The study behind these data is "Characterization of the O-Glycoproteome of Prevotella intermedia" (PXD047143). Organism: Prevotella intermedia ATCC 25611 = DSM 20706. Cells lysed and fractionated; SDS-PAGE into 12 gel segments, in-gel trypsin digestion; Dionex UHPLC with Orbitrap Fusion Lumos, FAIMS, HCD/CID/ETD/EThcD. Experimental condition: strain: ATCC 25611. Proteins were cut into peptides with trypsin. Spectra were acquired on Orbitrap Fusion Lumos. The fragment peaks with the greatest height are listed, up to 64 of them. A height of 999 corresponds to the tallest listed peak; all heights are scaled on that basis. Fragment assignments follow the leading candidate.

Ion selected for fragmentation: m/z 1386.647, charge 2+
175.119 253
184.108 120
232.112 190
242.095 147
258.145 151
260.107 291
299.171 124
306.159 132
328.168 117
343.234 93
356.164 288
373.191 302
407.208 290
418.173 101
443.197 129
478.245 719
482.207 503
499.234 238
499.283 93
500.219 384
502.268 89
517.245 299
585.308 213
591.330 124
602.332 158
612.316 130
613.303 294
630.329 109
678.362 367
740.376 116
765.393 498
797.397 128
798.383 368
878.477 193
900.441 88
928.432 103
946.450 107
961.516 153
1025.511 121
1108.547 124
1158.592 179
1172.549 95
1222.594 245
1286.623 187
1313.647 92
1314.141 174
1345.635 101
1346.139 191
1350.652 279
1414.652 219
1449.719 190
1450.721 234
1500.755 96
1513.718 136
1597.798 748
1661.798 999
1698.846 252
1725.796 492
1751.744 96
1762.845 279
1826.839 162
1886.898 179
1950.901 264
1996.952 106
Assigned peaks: 175.12 (y1); 232.11 (a2); 242.10 (b2-H2O); 258.15 (internal-LSG); 260.11 (b2); 299.17 (internal-GIQ); 306.16 (y2); 356.16 (b3-NH3); 373.19 (b3); 407.21 (y3); 418.17 (internal-QGMT); 443.20 (b4-NH3); 478.25 (y4); 499.23 (b5-H2O); 500.22 (b5-NH3); 517.25 (b5); 591.33 (y5); 602.33 (a6); 612.32 (b6-H2O); 613.30 (b6-NH3); 630.33 (b6); 678.36 (y6); 740.38 (b7-H2O); 765.39 (y7); 797.40 (b8-H2O); 798.38 (b8-NH3); 878.48 (y8); 928.43 (b9-H2O); 946.45 (b9); 961.52 (y9-CH4SO); 1025.51 (y9); 1108.55 (y10-CH4SO); 1172.55 (y10); 1222.59 (y11-CH4SO); 1350.65 (y12-CH4SO); 1414.65 (y12); 1449.72 (y13-CH4SO); 1450.72 (y13-CH4SO 13C); 1513.72 (y13); 1661.80 (y15-CH4SO); 1725.80 (y15); 1762.85 (y16-CH4SO); 1826.84 (y16); 1950.90 (y18-CH4SO)
Call: QMLSGIQGMTPDVQNM[+15.9949]M[+15.9949]LSSIATMR - uncertain, 50%; QMLSGIQGMTPDVQNM[+15.9949]M[+15.9949]LSSLATMR - uncertain, 50%